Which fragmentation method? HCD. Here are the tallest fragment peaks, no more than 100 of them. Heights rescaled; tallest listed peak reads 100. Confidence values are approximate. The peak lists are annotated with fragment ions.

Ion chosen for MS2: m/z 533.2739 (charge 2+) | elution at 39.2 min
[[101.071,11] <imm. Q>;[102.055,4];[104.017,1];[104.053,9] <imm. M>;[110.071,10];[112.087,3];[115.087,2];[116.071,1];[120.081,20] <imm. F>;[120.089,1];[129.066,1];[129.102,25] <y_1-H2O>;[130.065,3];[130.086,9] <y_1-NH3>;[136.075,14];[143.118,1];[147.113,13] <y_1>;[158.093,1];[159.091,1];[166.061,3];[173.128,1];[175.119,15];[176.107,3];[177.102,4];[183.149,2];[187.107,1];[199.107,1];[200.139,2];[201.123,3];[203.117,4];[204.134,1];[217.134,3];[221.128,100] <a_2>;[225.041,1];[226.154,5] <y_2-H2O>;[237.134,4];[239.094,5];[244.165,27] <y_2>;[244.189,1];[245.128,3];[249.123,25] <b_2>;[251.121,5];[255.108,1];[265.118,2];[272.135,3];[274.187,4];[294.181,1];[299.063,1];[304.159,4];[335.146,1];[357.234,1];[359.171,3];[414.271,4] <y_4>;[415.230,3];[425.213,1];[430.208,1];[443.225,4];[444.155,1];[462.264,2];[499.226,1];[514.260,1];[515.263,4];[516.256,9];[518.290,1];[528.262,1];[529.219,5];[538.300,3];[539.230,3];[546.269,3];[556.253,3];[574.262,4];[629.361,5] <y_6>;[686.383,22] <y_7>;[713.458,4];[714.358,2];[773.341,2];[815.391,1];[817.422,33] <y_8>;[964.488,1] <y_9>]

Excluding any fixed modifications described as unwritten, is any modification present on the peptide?
Modifications to report: none.

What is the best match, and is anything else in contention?
TFMGSQGLPK 0.99

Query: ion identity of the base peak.
m/z 221.128 = a_2; the first 2 residues (TF), charge 1+, minus CO.

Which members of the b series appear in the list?
b2.

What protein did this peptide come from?
Protein SPATA31F1 (SPATA31F1, Q6ZU69), residues 447 to 456; the same sequence is also encoded elsewhere (other genes: 1).